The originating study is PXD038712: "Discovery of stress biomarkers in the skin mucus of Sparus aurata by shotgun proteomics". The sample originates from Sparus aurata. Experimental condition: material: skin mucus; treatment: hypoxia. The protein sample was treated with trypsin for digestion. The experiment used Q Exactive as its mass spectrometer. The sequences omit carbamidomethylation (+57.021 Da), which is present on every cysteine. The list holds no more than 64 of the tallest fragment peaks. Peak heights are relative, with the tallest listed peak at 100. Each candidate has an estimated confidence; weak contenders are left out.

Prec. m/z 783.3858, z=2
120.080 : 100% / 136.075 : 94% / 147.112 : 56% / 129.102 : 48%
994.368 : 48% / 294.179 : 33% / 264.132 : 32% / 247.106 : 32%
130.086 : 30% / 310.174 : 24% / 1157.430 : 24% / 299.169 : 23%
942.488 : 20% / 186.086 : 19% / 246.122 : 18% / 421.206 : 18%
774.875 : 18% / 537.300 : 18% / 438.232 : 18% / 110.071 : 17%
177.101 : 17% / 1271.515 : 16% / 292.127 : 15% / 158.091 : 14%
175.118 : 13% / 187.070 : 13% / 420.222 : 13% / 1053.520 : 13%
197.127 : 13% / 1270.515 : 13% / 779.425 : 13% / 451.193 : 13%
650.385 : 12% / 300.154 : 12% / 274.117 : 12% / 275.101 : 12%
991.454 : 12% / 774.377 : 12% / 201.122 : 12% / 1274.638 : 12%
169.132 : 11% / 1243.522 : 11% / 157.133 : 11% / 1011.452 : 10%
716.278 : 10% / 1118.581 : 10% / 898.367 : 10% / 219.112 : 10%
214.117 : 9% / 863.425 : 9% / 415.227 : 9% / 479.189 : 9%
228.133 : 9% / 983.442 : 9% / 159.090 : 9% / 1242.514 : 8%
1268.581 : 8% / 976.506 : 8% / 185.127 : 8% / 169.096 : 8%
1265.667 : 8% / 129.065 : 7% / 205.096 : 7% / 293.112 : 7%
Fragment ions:
imm F	120.080
y1-H2O	129.102
y1-NH3	130.086
imm Y	136.075
y1	147.112
int GF-CO	177.101
int GF	205.096
int VQ	228.133
a2	264.132
b2-H2O	274.117
b2-NH3	275.101
b2	292.127
int YE	293.112
y2	310.174
y3-H2O	420.222
y3-NH3	421.206
y3	438.232
b4-NH3	479.189
y4	537.300
y5	650.385
precursor-H2O^2+	774.377
precursor-NH3^2+	774.875
y6	779.425
b7-H2O	898.367
y7	942.488
b8-H2O	1011.452
y8-NH3	1053.520
y10	1274.638
Rank 1: QYGFQYELVQYK (confidence 99%)
Precursor mass error: +0.5 ppm
Cleavages seen: 8 of 11
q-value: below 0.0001
Protein's organism: Sparus aurata